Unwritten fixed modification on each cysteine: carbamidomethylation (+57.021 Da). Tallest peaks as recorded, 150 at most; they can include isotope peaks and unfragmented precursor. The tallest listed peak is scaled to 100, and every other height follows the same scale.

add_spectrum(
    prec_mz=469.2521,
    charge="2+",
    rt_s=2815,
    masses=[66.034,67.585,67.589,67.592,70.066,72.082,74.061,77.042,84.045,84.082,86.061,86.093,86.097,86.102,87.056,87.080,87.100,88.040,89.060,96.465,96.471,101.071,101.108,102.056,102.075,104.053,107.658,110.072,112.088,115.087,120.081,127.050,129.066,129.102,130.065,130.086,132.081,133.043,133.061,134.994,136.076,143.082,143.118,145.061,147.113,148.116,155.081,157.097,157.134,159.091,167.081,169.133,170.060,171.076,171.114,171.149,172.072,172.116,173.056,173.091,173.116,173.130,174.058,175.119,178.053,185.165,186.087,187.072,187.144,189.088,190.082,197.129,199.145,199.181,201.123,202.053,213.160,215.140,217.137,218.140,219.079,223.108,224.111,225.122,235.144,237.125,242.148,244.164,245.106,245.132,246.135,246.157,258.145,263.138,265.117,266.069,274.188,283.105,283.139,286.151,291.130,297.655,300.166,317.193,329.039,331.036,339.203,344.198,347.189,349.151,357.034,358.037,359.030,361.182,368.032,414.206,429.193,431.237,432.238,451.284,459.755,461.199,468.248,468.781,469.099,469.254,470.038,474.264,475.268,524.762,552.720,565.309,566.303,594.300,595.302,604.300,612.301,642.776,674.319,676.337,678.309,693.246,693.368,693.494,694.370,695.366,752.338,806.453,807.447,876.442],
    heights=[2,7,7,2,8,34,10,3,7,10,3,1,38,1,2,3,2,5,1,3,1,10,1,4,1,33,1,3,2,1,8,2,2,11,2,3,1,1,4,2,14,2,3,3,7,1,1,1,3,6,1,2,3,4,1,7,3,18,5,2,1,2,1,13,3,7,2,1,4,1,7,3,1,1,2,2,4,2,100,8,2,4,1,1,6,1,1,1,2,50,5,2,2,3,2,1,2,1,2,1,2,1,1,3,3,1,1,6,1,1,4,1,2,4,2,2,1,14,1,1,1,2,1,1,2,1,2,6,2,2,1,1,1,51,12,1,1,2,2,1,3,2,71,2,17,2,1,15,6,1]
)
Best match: MLVYNAAR (99%)
Mass error: +4.8 ppm
Matched intensity: 61%
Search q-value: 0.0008
Protein: Short/branched chain specific acyl-CoA dehydrogenase, mitochondrial (WBGene00111958, A0A2A6BET4)
Location: 335-342
Species: Pristionchus pacificus
Neutral mass: 936.490 Da
Assigned peaks:
175.119 → y1
246.157 → y2
317.193 → y3
431.237 → y4
594.300 → y5
297.655 → y5^2
693.368 → y6
347.189 → y6^2
806.453 → y7
245.132 → b2
344.198 → b3
300.166 → y3-17
414.206 → y4-17
676.337 → y6-17
217.137 → a2
469.254 → precursor^2
115.087 → internal-AA-28
143.082 → internal-AA
185.165 → internal-LV-28
186.087 → internal-NA
213.160 → internal-LV
235.144 → internal-VY-28
263.138 → internal-VY
349.151 → internal-YNA
72.082 → Imm-V
86.097 → Imm-L/I
87.056 → Imm-N
104.053 → Imm-M
112.088 → Imm-R-17
136.076 → Imm-Y
218.140 → a2+i
246.135 → b2+i
432.238 → y4+i
595.302 → y5+i
694.370 → y6+i

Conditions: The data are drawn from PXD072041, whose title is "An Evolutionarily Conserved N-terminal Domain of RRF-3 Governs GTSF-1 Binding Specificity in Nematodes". The study's record names Caenorhabditis briggsae and Pristionchus pacificus. Sample details: material: whole animals (gravid adults); genotype: wild type; treatment: IgG control (rabbit IgG); time: adult; extract: immunoprecipitation. Digestion enzyme: trypsin. The mass spectrometer used was Q Exactive Plus, with HCD as the fragmentation method.